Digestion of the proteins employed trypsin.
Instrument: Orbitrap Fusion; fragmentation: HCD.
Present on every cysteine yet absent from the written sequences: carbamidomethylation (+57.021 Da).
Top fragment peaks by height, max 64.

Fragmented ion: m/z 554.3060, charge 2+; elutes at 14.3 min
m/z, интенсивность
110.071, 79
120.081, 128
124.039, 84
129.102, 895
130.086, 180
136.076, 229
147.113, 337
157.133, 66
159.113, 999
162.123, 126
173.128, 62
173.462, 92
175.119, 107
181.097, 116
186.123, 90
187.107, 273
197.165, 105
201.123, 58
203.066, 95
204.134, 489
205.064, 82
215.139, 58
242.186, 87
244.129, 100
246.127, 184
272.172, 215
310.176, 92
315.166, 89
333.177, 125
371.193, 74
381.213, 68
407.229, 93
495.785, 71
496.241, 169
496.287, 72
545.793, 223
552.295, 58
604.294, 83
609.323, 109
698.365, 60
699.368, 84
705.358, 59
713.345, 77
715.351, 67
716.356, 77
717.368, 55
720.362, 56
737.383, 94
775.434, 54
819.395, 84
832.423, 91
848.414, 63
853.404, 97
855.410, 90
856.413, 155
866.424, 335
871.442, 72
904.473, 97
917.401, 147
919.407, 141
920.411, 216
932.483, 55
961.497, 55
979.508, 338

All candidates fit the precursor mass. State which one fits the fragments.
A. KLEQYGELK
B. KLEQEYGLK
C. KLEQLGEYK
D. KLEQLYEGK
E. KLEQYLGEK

Choose D, KLEQLYEGK.

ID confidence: almost certain, 99%
Annotation:
  147.113 y1
  204.134 y2
  333.177 y3
  496.241 y4
  609.323 y5
  737.383 y6
  866.424 y7
  979.508 y8
  242.186 b2
  775.434 b6
  904.473 b7
  961.497 b8
  129.102 y1-H2O
  130.086 y1-NH3
  186.123 y2-H2O
  187.107 y2-NH3
  315.166 y3-H2O
  720.362 y6-NH3
  848.414 y7-H2O
  545.793 precursor-NH3++
  371.193 int LEQ
  136.076 imm Y